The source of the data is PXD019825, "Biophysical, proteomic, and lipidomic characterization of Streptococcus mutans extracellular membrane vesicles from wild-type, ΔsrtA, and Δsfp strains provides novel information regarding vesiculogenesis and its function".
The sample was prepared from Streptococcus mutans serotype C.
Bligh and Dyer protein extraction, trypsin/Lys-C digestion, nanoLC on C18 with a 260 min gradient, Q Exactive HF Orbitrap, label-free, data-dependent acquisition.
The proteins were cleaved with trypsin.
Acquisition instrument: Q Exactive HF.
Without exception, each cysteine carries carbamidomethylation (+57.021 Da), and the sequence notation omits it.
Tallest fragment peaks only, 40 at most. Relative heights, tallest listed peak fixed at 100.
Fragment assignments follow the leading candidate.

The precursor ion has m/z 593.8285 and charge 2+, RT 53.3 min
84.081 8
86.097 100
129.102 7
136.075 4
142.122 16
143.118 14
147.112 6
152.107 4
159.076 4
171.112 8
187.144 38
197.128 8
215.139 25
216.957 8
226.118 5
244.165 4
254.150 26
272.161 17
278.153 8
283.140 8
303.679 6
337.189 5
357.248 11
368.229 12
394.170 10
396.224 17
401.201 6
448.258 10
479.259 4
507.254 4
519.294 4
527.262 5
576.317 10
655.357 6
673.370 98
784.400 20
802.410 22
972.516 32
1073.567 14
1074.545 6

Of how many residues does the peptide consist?
Length: 12 residues.

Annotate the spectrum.
imm. L/I 86.10 | y(7) 673.37 | a(2) 187.14 | y(10) 972.52 | b(3)-H2O 254.15 | b(2) 215.14 | y(8) 802.41 | y(8)-H2O 784.40 | b(3) 272.16 | int PGAGI 396.22 | int GI-CO 143.12 | y(11) 1073.57 | y(4) 448.26 | y(6) 576.32 | int GI 171.11 | int PGAG 283.14 | y(2) 278.15 | b(2)-H2O 197.13 | imm. K-NH3 84.08 | y(1)-H2O 129.10 | int TGIE 401.20 | y(1) 147.11 | y(7)++ 337.19 | int PGAGIM 527.26 | int PGA 226.12 | int TG 159.08 | y(5) 519.29 | a(3) 244.17

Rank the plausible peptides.
ITGIEPGAGIMK
Certainty: high

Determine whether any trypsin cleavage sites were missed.
No missed sites.

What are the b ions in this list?
b2 and b3.

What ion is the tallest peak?
The identity of the m/z 86.097 peak is imm. L/I: the immonium ion of leucine or isoleucine.

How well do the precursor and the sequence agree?
We calculate m/z 593.8286, so the error is -0.3 ppm.